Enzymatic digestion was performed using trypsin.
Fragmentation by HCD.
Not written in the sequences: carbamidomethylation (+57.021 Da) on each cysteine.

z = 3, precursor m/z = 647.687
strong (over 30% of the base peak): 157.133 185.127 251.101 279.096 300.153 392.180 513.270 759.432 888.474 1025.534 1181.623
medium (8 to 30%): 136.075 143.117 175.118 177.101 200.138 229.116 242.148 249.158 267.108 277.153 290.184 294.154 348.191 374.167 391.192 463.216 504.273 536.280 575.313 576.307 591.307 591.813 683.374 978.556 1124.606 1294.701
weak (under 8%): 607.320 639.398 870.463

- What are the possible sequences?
  * ALDYLAIGVHELAAISER: 0.99

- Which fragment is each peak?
  157.13  a2
1025.53  y9
888.47  y8
1181.62  y11
759.43  y7
185.13  b2
513.27  y9++
300.15  b3
392.18  int(LDY)
251.10  int(DY-CO)
279.10  int(DY)
136.08  imm Y
175.12  y1
575.31  y5
463.22  b4
391.19  y3
683.37  y13++
1294.70  y12
277.15  int(YL)
504.27  y4
249.16  int(YL-CO)
267.11  int(HE)
242.15  int(AIG)
591.81  b11++
229.12  int(LD)
294.15  int(GVH)
374.17  y3-NH3
348.19  int(YLA)
1124.61  y10
870.46  y8-H2O

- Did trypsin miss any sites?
  No missed sites.

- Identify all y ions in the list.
  y1, y3, y4, y5, y7, y8, y9, y10, y11, y12 and y13.